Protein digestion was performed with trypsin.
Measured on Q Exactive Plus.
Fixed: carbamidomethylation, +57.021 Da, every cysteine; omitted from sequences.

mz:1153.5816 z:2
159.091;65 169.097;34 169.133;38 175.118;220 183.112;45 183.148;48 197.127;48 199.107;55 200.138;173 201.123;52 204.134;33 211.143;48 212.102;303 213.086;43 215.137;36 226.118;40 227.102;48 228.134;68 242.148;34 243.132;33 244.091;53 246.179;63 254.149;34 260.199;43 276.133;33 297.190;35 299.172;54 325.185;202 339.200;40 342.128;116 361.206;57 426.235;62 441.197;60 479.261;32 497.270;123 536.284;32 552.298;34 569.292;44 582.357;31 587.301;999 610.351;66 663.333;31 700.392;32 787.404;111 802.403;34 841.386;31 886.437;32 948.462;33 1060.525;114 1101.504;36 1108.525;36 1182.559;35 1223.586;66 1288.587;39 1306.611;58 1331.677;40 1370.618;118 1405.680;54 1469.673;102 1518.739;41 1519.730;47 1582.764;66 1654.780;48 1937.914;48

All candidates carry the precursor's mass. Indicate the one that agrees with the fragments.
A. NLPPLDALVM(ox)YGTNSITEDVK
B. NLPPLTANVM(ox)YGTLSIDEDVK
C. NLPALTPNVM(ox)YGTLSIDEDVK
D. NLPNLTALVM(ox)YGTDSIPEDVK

Answer D: NLPNLTALVM(ox)YGTDSIPEDVK.

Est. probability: 99%
Assigned peaks: 183.112 = internal-SI-H2O, 183.148 = internal-LP-CO, 197.127 = internal-LT-H2O, 199.107 = internal-PE-CO, 200.138 = a2, 201.123 = internal-SI, 211.143 = internal-LP, 212.102 = internal-PN, 215.137 = internal-LT, 227.102 = internal-PE, 228.134 = b2, 246.179 = y2, 297.190 = a3, 325.185 = b3, 342.128 = internal-PED, 361.206 = y3, 426.235 = internal-PNLT, 441.197 = internal-PEDV, 497.270 = internal-PNLTA, 569.292 = y5-H2O, 587.301 = y5, 610.351 = internal-PNLTAL, 700.392 = y6, 787.404 = y7, 1060.525 = y10, 1223.586 = y11, 1306.611 = y12-CH4SO, 1370.618 = y12, 1405.680 = y13-CH4SO, 1469.673 = y13, 1519.730 = b14, 1582.764 = y14